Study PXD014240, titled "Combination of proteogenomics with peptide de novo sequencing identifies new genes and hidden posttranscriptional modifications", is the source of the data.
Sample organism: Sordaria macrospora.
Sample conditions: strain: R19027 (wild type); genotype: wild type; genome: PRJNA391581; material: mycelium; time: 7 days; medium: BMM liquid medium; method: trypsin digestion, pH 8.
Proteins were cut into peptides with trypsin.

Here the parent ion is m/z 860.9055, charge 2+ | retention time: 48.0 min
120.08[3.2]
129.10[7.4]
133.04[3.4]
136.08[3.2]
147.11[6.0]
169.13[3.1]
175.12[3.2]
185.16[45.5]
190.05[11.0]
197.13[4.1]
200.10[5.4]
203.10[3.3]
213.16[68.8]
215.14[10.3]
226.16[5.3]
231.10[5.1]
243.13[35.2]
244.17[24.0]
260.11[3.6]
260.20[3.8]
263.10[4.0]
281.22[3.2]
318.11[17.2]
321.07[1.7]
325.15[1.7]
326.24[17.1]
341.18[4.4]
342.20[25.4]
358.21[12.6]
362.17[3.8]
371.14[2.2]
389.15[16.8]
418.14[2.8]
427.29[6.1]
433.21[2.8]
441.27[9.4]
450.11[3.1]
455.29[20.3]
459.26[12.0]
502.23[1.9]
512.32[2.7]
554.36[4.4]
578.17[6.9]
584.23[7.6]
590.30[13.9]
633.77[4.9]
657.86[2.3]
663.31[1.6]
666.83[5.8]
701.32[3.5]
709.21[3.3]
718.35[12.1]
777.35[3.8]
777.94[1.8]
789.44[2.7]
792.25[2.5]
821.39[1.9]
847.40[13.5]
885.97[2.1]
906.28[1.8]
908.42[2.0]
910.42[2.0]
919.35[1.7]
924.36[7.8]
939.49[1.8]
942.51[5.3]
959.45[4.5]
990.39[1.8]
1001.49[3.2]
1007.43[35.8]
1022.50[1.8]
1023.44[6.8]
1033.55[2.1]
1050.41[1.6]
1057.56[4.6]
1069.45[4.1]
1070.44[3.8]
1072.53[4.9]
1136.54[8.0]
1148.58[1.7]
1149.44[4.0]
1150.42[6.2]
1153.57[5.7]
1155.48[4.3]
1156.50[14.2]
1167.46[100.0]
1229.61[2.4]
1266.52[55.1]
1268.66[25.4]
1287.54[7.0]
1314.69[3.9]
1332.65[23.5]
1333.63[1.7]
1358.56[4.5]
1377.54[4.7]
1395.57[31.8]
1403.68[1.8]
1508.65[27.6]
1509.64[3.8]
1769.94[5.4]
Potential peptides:
1) IVLEVC[Carbamidomethyl]C[Carbamidomethyl]EQMTNPK, 0.99
Matched intensity: 70%
Backbone bonds with an ion: 12 of 13
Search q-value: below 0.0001
Taxon: Sordaria macrospora
Assignments: 129.10: y1-H2O+ | 133.04: C(cam) immonium | 147.11: y1+ | 185.16: a2+ | 213.16: b2+ | 215.14: internal LE-CO | 226.16: y2-H2O+ | 243.13: internal LE | 244.17: y2+ | 260.11: internal VC[Carbamidomethyl] | 321.07: internal C[Carbamidomethyl]C[Carbamidomethyl] | 326.24: b3+ | 341.18: y3-NH3+ | 342.20: internal VLE | 358.21: y3+ | 371.14: internal EVC[Carbamidomethyl]-H2O | 389.15: internal EVC[Carbamidomethyl] | 418.14: internal C[Carbamidomethyl]EQ | 427.29: a4+ | 441.27: internal VLEV | 450.11: internal C[Carbamidomethyl]C[Carbamidomethyl]E | 455.29: b4+ | 459.26: y4+ | 502.23: internal LEVC[Carbamidomethyl] | 554.36: b5+ | 578.17: internal C[Carbamidomethyl]C[Carbamidomethyl]EQ | 584.23: y9++ | 590.30: y5+ | 633.77: y10++ | 701.32: y6-NH3+ | 718.35: y6+ | 847.40: y7+ | 1007.43: y8+ | 1149.44: y9-H2O+ | 1150.42: y9-NH3+ | 1167.46: y9+ | 1266.52: y10+ | 1395.57: y11+ | 1508.65: y12+